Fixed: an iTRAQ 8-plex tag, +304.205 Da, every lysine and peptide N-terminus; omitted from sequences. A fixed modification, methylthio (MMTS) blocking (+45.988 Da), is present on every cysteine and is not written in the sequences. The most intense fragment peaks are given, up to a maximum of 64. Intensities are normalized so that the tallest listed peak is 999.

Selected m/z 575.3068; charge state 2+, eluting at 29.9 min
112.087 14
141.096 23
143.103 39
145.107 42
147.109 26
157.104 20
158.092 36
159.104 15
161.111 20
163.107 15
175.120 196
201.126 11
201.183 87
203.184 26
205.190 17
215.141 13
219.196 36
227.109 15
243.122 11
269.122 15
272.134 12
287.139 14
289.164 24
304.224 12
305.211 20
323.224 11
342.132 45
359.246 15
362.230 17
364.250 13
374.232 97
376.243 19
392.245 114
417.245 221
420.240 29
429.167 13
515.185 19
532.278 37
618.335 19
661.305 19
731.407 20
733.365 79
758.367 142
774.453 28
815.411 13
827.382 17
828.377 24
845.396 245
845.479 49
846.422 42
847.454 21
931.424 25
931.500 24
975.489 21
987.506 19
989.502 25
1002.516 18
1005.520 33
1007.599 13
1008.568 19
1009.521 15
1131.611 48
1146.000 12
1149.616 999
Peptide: SPEDLER, probability 0.98
Calculated monoisotopic mass: 1148.5980 Da
Precursor error: +0.9 ppm
Share of listed intensity explained: 28%
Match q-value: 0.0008
Observed mass: 1148.599 Da
Fragment ions:
112.087  imm(R-NH3)
158.092  y1-NH3
175.120  y1
287.139  y2-NH3
305.211  cleaved tag
364.250  a1
392.245  b1
417.245  y3
532.278  y4
618.335  b3
661.305  y5
733.365  b4
758.367  y6
975.489  b6

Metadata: Species sampled: Homo sapiens. Experimental condition: strain: Calu-3; material: cells. The proteins were cleaved with trypsin. Acquisition was done on TripleTOF 5600.